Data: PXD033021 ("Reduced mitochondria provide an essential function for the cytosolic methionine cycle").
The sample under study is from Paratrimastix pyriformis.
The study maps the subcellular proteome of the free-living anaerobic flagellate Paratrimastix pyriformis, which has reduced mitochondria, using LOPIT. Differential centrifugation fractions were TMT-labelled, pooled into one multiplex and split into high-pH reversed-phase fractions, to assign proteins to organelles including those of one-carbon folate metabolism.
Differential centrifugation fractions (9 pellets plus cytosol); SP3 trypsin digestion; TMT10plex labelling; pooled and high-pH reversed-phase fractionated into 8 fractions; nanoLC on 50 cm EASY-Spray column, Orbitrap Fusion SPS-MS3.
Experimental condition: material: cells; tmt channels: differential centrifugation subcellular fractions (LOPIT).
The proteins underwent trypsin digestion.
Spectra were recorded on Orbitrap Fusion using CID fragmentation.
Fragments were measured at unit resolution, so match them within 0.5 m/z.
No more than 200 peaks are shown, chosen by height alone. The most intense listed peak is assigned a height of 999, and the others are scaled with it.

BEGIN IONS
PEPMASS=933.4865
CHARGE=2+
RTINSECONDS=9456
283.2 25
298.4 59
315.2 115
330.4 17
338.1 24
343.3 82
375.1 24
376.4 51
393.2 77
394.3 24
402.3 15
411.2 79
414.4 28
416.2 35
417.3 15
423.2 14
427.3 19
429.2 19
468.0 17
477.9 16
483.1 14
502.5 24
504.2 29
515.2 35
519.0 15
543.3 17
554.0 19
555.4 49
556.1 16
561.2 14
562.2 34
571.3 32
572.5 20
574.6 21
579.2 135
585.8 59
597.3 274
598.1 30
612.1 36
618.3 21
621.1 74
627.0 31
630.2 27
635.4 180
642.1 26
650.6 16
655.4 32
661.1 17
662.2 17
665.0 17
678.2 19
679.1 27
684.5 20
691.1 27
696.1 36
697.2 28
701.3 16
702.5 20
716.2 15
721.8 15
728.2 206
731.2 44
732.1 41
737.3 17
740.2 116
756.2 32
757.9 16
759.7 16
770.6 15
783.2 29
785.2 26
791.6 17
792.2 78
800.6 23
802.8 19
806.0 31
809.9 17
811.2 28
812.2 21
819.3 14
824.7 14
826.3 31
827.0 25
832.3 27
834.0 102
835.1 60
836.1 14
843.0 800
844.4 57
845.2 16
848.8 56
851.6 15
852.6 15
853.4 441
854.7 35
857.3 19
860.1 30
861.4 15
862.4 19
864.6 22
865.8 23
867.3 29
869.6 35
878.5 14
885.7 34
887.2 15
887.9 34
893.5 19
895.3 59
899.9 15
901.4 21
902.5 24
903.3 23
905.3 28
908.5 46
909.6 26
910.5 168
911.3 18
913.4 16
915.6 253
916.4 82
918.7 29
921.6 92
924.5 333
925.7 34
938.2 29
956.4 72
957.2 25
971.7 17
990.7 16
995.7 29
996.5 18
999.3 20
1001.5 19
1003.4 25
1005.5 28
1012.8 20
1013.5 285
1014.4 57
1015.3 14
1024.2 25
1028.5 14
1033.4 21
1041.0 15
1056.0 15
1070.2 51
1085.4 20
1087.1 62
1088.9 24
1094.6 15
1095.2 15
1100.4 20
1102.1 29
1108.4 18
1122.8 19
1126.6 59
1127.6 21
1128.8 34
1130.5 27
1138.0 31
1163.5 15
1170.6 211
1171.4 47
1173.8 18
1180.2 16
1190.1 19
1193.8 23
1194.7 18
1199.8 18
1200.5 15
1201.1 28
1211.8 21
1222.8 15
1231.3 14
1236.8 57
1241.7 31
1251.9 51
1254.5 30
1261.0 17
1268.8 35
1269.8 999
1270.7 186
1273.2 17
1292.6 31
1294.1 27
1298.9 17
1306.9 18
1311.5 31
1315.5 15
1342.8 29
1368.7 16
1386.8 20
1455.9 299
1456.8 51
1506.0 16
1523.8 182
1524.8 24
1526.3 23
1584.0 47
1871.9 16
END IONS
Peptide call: [+229.1629]-LPDGQLGPYVWQTY, confident, 99%
Modifications: a TMT 6/10/11-plex tag on the N-terminus; Molecular formula: C86[13C]4H129N18[15N]O24; Bond coverage: 9 of 13; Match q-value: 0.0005; Protein: Long chain acyl-CoA synthetase 7 (PAPYR_4193, A0ABQ8UP42); Protein positions: 299-312
What each peak is: 283.2 [y2], 315.2 [a1], 343.3 [b1], 393.2 [y3-H2O], 411.2 [y3], 555.4 [b3], 579.2 [y4-H2O], 597.3 [y4], 740.2 [b5], 853.4 [b6], 910.5 [b7], 911.3 [b7 isotope], 924.5 [precursor-H2O++], 956.4 [y7], 957.2 [y7 isotope], 1013.5 [y8], 1014.4 [y8 isotope], 1126.6 [y9], 1127.6 [y9 isotope], 1170.6 [b9], 1269.8 [b10], 1270.7 [b10 isotope], 1455.9 [b11], 1456.8 [b11 isotope], 1523.8 [y13], 1524.8 [y13 isotope], 1584.0 [b12]